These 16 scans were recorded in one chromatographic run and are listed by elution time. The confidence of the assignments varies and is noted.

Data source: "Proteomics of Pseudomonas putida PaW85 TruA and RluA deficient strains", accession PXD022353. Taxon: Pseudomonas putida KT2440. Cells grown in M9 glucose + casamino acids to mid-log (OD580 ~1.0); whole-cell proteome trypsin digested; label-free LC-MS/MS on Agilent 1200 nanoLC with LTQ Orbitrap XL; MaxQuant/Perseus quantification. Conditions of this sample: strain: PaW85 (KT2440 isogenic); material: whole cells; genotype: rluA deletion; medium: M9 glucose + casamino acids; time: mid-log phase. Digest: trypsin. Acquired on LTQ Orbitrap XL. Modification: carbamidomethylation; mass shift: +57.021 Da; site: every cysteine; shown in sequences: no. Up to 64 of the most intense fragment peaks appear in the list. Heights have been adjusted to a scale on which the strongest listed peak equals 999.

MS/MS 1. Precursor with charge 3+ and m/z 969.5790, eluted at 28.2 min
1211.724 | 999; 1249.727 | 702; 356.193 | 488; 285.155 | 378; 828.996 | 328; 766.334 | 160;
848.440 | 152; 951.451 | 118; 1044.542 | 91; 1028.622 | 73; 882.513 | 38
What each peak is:
882.513,y9
1249.727,y13
1211.724,y26 2+
285.155,b4
356.193,b5
828.996,b19 2+
Possible sequences:
1. AAAAAKPAAKPAAKAPAAKPAAKPAATKAPAR picked at isotope +1 (0.60)

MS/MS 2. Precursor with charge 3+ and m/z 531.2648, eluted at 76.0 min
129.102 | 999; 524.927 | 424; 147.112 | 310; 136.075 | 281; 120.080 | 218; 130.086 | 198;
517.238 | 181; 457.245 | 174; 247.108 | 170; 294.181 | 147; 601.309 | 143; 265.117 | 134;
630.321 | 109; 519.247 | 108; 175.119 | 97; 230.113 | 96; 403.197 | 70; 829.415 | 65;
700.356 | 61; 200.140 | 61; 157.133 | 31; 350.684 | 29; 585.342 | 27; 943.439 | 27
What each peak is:
147.112,y1
294.181,y2
457.245,y3
585.342,y4
700.356,y5
350.684,y5 2+
829.415,y6
943.439,y7
129.102,y1-H2O
130.086,y1-NH3
403.197,b3-H2O
517.238,b4-H2O
630.321,b5-H2O
265.117,a2
524.927,p-H2O 3+
120.080,F immonium
136.075,Y immonium
Possible sequences:
1. EYKNINEDKYFK picked at isotope +1 (0.99)

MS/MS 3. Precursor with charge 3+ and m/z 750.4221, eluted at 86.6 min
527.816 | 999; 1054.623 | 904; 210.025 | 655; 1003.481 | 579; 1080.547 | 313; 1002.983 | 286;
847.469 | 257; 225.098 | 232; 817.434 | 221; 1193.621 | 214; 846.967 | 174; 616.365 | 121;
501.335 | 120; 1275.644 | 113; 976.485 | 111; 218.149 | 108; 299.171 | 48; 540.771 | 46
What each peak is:
218.149,y2
501.335,y5
616.365,y6
1054.623,y11
527.816,y11 2+
846.967,y18 2+
299.171,b3
1080.547,b12
540.771,b12 2+
1193.621,b13
847.469,y18 2+ iso1
Possible sequences:
1. VAQGAKPGEGGQLPGGKVN[Deamidated]GLIAK picked at isotope +2 (0.80)

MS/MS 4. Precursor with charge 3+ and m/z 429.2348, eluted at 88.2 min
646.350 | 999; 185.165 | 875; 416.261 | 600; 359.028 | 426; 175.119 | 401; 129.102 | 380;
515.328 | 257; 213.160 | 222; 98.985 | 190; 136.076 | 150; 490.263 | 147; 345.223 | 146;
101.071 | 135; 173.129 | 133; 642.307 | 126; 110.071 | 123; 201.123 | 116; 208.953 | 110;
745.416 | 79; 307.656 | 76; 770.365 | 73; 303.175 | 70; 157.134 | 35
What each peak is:
175.119,y1
345.223,y3
416.261,y4
515.328,y5
642.307,b5
770.365,b6
101.071,Q immonium
Possible sequences:
1. CDRPLQVAGLR picked at isotope +1 (0.99)

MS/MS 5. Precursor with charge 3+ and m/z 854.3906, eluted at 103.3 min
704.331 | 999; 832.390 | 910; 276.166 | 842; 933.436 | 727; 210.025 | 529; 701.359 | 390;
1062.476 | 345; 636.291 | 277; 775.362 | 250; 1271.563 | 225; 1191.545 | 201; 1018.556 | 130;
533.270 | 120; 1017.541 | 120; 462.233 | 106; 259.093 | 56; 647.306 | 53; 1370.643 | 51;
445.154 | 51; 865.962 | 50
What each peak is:
276.166,y2
462.233,y4
533.270,y5
647.306,y6
704.331,y7
775.362,y8
832.390,y9
933.436,y10
1062.476,y11
1191.545,y12
445.154,b4
1271.563,b11
636.291,b11 2+
1370.643,b12
259.093,EQ[Deamidated] internal
Possible sequences:
1. ADEQ[Deamidated]LNEKDLNVEETGAGNAADTR (0.65)
2. ADEQLNEKDLN[Deamidated]VEETGAGNAADTR (0.15)
3. ADEQLN[Deamidated]EKDLNVEETGAGNAADTR (0.15)

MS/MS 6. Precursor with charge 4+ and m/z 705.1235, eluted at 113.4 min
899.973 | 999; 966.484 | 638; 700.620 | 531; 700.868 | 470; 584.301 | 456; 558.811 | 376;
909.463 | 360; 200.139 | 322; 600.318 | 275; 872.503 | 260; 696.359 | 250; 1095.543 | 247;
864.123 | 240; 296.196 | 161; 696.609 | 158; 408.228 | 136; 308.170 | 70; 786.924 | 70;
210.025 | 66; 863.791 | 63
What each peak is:
872.503,y7
558.811,y9 2+
786.924,y12 2+
899.973,y14 2+
600.318,y14 3+
863.791,y22 3+
408.228,b8-H2O 2+
200.139,a2
700.620,p-NH3 4+
308.170,IGH internal
700.868,p-NH3 4+ iso1
864.123,y22 3+ iso1
Possible sequences:
1. QVIGHLANANPEYRHPFMIERPVK picked at isotope +1 (0.50)

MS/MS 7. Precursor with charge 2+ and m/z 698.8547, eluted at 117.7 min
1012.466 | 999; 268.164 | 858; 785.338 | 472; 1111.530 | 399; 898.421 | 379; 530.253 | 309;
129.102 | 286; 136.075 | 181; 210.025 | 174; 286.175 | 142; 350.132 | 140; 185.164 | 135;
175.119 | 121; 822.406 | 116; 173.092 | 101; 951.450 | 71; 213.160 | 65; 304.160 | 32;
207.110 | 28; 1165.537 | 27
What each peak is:
175.119,y1
304.160,y2
530.253,y4
785.338,y7
898.421,y8
1012.466,y9
1111.530,y10
173.092,b2
286.175,b3
268.164,b3-H2O
185.164,IV-CO internal
213.160,IV internal
Possible sequences:
1. ATIVNLN[Ammonia-loss]ASPEER (0.70)

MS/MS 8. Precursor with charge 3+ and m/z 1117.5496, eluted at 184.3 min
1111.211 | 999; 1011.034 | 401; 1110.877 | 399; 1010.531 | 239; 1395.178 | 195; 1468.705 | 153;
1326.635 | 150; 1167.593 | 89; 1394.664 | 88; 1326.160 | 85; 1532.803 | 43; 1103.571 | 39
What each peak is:
1326.635,y22 2+
1395.178,y23 2+
1468.705,y24 2+
1111.211,p-H2O 3+
Possible sequences:
1. EGVKFHTTDYFKPSRPFNADDVLFTFN[Deamidated]R picked at isotope +1 (0.30)
2. EGVKFHTTDYFKPSRPFN[Deamidated]ADDVLFTFNR picked at isotope +1 (0.20)

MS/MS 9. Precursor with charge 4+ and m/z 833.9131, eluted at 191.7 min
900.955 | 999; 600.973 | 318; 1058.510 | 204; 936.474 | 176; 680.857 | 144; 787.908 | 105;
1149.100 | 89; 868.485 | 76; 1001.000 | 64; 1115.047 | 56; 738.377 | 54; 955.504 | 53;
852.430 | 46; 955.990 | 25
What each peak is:
680.857,y12 2+
738.377,y13 2+
787.908,y14 2+
852.430,y15 2+
900.955,y16 2+
600.973,y16 3+
936.474,y17 2+
1001.000,y18 2+
1058.510,y19 2+
1115.047,y20 2+
Possible sequences:
1. GLAGAESIFEQLDEAPEVDTGTVEKERVEGR picked at isotope +1 (0.60)
2. GLAGAESIFEQLDEAPEVDTGTIEKDRVEGR picked at isotope +1 (0.25)

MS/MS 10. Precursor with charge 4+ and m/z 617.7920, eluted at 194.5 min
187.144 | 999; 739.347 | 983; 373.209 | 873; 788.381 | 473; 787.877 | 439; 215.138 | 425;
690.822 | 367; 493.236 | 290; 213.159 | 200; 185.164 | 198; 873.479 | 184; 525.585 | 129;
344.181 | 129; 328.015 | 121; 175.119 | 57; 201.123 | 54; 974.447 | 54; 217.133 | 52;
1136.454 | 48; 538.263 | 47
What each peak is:
373.209,y3
690.822,y11 2+
739.347,y12 2+
493.236,y12 3+
787.877,y13 2+
525.585,y13 3+
215.138,b2
344.181,b3
187.144,a2
788.381,y13 2+ iso1
Possible sequences:
1. TLEWSTSSPPPFYNFAHMPEK picked at isotope +2 (0.75)
2. TIEWSTSSPPPFYNFAHMPEK picked at isotope +2 (0.15)

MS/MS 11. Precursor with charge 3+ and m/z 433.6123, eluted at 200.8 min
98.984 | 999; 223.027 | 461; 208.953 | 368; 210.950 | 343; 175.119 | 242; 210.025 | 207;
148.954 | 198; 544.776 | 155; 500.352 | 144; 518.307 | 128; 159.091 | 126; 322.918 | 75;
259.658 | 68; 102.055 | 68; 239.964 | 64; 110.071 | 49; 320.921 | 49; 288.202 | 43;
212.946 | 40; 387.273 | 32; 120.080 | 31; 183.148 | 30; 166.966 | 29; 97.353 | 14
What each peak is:
175.119,y1
288.202,y2
387.273,y3
500.352,y4
Possible sequences:
1. DLKSALGIIVLR picked at isotope +1 (0.80)

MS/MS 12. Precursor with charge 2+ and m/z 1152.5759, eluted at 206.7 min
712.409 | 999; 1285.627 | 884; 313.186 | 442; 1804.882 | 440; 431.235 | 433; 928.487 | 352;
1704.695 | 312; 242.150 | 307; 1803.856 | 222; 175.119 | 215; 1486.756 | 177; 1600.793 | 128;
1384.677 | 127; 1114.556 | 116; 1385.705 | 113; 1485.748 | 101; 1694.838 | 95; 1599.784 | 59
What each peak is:
175.119,y1
431.235,y4
712.409,y7
928.487,y9
1114.556,y10
1285.627,y12
1485.748,y14
1599.784,y15
1803.856,y17
242.150,b2
313.186,b3
1486.756,y14 iso1
1600.793,y15 iso1
Possible sequences:
1. LQAWGFNTVGNWSEPALGQAR picked at isotope +2 (0.99)

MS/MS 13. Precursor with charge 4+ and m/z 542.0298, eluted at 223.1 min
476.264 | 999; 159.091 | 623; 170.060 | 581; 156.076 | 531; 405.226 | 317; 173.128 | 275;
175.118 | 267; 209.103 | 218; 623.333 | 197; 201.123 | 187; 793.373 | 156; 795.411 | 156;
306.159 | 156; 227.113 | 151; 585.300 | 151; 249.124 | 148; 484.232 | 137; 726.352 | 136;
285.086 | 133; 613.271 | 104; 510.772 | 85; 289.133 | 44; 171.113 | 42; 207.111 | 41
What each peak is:
175.118,y1
306.159,y2
405.226,y3
476.264,y4
623.333,y5
209.103,b2
585.300,b10 2+
289.133,y2-NH3
171.113,VA internal
249.124,TF internal
Possible sequences:
1. AHDQLDIKTFVADSFAVMR picked at isotope +1 (0.90)

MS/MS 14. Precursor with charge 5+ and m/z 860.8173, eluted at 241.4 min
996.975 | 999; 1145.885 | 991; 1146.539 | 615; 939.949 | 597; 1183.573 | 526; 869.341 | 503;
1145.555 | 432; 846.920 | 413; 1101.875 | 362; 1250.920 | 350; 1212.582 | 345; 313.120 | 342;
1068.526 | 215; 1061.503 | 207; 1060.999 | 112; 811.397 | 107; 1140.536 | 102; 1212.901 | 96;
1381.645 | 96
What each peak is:
811.397,y12 2+
846.920,y13 2+
939.949,y15 2+
996.975,y16 2+
1060.999,y17 2+
1101.875,y27 3+
1145.555,y28 3+
1061.503,y17 2+ iso1
1145.885,y28 3+ iso1
Possible sequences:
1. VLDGYDSLMTTNLLHGFLWQNGEAMNYDRNLEKWPR picked at isotope +3 (0.30)
2. VLDGYDSLMTTNLLHGFLWQN[Deamidated]GEAMNYDRNLEKWPR picked at isotope +2 (0.15)
3. VLDGYDSLMTTN[Deamidated]LLHGFLWQNGEAMNYDRNLEKWPR picked at isotope +2 (0.05)
4. VLDGYDSLMTTNLLHGFLWQ[Deamidated]NGEAMNYDRNLEKWPR picked at isotope +2 (0.05)

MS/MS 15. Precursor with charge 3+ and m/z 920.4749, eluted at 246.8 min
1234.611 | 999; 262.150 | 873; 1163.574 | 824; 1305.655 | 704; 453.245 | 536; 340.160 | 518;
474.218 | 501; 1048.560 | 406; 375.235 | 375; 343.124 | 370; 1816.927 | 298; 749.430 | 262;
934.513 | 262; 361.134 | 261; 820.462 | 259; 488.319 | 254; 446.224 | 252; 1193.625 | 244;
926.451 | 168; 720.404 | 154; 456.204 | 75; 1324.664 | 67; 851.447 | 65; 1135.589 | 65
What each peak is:
262.150,y2
375.235,y3
488.319,y4
749.430,y6
820.462,y7
934.513,y8
1048.560,y9
1163.574,y10
1234.611,y11
1305.655,y12
361.134,b4
474.218,b5
926.451,b9
1193.625,b12
343.124,b4-H2O
456.204,b5-H2O
446.224,a5
340.160,PNQ internal
453.245,LPNQ internal
Possible sequences:
1. DSTGLPNQLPAVM[Oxidation]LAADNNANFLISR picked at isotope +1 (0.90)

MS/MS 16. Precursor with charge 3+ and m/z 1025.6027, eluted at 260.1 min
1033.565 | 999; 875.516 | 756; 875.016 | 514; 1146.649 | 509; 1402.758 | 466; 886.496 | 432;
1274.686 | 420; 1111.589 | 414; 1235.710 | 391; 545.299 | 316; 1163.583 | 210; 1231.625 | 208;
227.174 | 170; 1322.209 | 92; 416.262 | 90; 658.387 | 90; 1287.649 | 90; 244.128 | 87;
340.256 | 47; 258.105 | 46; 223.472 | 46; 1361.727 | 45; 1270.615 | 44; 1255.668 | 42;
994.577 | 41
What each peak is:
416.262,y3
545.299,y4
658.387,y5
886.496,y7
1033.565,y8
1146.649,y9
1274.686,y10
1402.758,y11
227.174,b2
340.256,b3
994.577,b9
1235.710,b12
258.105,EQ internal
Possible sequences:
1. LLLLDEPSLGLAPIIIQQIFDIIEQLR picked at isotope +1 (0.90)